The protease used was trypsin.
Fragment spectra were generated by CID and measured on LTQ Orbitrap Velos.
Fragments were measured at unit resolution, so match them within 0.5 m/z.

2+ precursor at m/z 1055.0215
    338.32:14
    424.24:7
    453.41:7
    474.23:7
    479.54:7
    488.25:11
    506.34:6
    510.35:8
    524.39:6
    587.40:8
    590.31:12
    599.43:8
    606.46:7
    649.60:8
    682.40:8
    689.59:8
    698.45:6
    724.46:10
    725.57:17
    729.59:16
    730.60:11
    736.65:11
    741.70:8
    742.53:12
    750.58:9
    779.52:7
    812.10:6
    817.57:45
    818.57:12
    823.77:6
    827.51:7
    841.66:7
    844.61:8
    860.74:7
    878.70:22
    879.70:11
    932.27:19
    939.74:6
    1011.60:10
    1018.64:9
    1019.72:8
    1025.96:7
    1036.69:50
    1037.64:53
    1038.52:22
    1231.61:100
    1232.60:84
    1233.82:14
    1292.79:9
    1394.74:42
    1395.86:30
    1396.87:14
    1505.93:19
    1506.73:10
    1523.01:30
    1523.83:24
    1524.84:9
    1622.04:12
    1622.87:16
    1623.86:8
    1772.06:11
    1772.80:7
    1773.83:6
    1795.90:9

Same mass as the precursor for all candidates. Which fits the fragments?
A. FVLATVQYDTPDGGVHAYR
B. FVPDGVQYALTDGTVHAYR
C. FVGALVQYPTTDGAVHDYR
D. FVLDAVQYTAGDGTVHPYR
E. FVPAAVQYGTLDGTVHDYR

Answer: C, FVGALVQYPTTDGAVHDYR. b and y ions that find a matching peak: 4 for A, 5 for B, 15 for C, 6 for D and 12 for E.

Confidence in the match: 0.99
Annotated peaks:
y2 338.32
y3 453.41
y4 590.31
y5 689.59
y7 817.57
y11 1231.61
y12 1394.74
y13 1523.01
y14 1622.04
b5 488.25
b6 587.40
b8 878.70
b12 1292.79
b17 1772.06
y6-H2O 742.53
y13-NH3 1505.93
b7-NH3 698.45
b8-H2O 860.74
y17++ or y8 932.27
y7 isotope 818.57
b8 isotope 879.70
y11 isotope 1232.60
y12 isotope 1395.86
y13-NH3 isotope 1506.73
y13 isotope 1523.83